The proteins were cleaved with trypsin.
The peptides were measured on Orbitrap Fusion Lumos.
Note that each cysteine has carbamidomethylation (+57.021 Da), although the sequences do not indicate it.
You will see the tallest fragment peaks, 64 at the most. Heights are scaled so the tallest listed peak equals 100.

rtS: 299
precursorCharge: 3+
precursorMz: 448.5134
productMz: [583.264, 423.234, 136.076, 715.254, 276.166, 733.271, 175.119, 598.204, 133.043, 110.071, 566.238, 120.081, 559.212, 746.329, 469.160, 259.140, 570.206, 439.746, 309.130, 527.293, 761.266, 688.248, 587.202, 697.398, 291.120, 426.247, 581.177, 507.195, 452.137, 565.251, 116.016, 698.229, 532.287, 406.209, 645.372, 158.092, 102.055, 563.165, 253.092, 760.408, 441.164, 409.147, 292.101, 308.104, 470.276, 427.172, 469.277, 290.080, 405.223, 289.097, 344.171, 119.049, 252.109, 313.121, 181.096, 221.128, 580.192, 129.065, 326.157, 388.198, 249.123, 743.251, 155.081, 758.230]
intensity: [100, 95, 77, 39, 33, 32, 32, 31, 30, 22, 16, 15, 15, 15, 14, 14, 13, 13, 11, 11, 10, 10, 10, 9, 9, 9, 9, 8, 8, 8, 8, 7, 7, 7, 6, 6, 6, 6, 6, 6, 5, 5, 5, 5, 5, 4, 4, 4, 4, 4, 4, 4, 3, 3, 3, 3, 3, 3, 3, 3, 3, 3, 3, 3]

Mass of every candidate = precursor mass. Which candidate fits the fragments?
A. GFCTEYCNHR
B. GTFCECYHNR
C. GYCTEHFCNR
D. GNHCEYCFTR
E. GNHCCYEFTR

Candidate D, GNHCEYCFTR.

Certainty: 99%
What each peak is:
* 102.055 = E immonium
* 110.071 = H immonium
* 120.081 = F immonium
* 133.043 = C(cam) immonium
* 136.076 = Y immonium
* 158.092 = y1-NH3
* 175.119 = y1
* 221.128 = int(FT-CO)
* 249.123 = int(FT)
* 252.109 = int(NH)
* 259.140 = y2-NH3
* 276.166 = y2
* 290.080 = int(CE)
* 291.120 = b3-H2O
* 292.101 = b3-NH3
* 308.104 = int(CF)
* 309.130 = b3
* 405.223 = y3-H2O
* 406.209 = y3-NH3
* 423.234 = y3
* 441.164 = a4
* 452.137 = b4-NH3
* 469.160 = b4
* 565.251 = y4-H2O
* 566.238 = y4-NH3
* 570.206 = a5
* 580.192 = b5-H2O
* 581.177 = b5-NH3
* 583.264 = y4
* 598.204 = b5
* 733.271 = a6
* 743.251 = b6-H2O
* 746.329 = y5
* 761.266 = b6